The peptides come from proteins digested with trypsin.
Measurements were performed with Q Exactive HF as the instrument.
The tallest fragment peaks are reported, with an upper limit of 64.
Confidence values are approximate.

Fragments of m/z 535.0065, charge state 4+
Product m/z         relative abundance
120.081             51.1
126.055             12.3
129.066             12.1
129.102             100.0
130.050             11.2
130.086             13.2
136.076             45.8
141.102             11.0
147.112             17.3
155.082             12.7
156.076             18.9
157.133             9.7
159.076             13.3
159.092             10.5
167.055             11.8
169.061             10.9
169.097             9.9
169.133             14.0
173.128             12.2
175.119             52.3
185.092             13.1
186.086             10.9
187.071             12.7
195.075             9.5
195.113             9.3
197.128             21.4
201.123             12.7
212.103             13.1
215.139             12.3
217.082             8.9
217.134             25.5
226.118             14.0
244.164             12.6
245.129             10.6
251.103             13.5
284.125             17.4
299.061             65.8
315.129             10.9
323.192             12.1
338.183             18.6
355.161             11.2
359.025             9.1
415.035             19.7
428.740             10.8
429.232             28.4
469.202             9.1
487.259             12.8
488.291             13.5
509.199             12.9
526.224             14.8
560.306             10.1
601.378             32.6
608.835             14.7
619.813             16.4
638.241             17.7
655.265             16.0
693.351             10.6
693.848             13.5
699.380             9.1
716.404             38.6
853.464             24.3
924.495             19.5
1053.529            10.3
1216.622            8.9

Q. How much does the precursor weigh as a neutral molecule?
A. 2135.997 Da, i.e. (m/z − 1.00728) × 4.

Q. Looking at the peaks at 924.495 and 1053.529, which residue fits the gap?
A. The spacing of 129.034 matches glutamate (E), whose residue mass is 129.043.

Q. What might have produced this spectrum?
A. NPGEAGEPFGQEAHDLANKR - 99%

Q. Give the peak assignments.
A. imm F 120.081; y1 175.119; b2-NH3 195.075; b2 212.103; int(PGE) 284.125; int(GQE) 315.129; int(PGEA) 355.161; b5 469.202; y4 488.291; b6-NH3 509.199; b6 526.224; y5 601.378; y11++ 619.813; b7-NH3 638.241; b7 655.265; y12++ 693.351; y12++ 13C 693.848; y6-NH3 699.380; y6 716.404; y7 853.464; y8 924.495; y9 1053.529

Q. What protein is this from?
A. Probable endonuclease LCL3 (IFM46972_01646, A0A8H3RIV4, Aspergillus udagawae), residues 527 to 546; it is shared, with other genes numbering 6.

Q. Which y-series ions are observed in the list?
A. y1, y4, y5, y6, y7, y8, y9, y11 and y12.